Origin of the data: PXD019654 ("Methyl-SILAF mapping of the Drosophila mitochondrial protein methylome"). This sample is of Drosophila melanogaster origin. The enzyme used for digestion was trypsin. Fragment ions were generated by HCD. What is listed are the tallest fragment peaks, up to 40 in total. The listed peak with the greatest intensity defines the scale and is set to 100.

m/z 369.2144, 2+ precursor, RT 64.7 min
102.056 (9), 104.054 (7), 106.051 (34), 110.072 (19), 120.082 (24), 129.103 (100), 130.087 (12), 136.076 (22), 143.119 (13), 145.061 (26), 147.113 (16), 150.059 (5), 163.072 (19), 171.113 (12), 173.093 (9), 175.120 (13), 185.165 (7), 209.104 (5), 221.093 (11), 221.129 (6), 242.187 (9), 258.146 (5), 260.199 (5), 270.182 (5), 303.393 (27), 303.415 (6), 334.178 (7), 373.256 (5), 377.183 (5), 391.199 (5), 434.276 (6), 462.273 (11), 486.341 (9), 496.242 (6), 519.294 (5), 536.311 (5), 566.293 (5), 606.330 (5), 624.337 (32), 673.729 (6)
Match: LKYGIGS
How sure: secure, 98%
Chemical formula: C34H56N8O10; Calculated mass: 736.4119 Da; Cleavages seen: 5 of 6; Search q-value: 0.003; Protein: HL08109p (Acaa, Q9VL70); Location: 376-382; Taxon: Drosophila melanogaster; Cleavage: one end was not made by the enzyme; Order not shown by the fragments: Y3-G4
What each peak is: y1 = 106.051, imm(Y) = 136.076, y2-H2O = 145.061, y2 = 163.072, b2 = 242.187, y3-H2O = 258.146, internal YGI = 334.178, internal YGIG = 391.199, a4 = 434.276, b4 = 462.273, y5 = 496.242, y6-H2O = 606.330, y6 = 624.337